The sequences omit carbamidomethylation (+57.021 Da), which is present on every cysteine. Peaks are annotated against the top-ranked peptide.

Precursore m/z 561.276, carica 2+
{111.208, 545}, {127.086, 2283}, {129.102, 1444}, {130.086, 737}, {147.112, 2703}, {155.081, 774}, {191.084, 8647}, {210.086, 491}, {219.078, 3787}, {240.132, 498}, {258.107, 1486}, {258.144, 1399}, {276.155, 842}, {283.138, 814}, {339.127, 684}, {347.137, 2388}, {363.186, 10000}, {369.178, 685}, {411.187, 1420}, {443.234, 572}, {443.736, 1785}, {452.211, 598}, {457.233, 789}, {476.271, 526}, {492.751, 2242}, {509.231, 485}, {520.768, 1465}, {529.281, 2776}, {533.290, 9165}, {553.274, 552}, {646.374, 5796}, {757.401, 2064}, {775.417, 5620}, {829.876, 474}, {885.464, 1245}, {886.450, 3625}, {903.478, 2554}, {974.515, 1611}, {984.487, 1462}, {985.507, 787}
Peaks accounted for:
ion	m/z
y1 +K	147.11
y2 +E	276.16
y3 +S	363.19
y4 +I	476.27
y5 +G	533.29
y6 +L	646.37
y7 +E	775.42
y8 +Q	903.48
y9 +A	974.52
b2 +M[+15.9949]A	219.08
b3 +Q	347.14
y1-H2O	129.10
y1-NH3	130.09
y2-H2O	258.14
y7-H2O	757.40
y8-H2O	885.46
y8-NH3	886.45
y8-H2O^2	443.23
b2-CH4SO	155.08
b3-CH4SO	283.14
a2	191.08
prec-CH4SO^2	529.28
QE internal	258.11
Call: M[+15.9949]AQELGISEK
How sure: 99%
PTMs: oxidation on M1; Chemical formula: C46H80N12O18S; Explained intensity: 80%; Protein match: Coiled-coil domain-containing protein 134 (CCDC134, Q9H6E4); Organism: Homo sapiens; Neutral mass: 1120.537 Da

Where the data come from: organism=Homo sapiens. The method of fragmentation was HCD.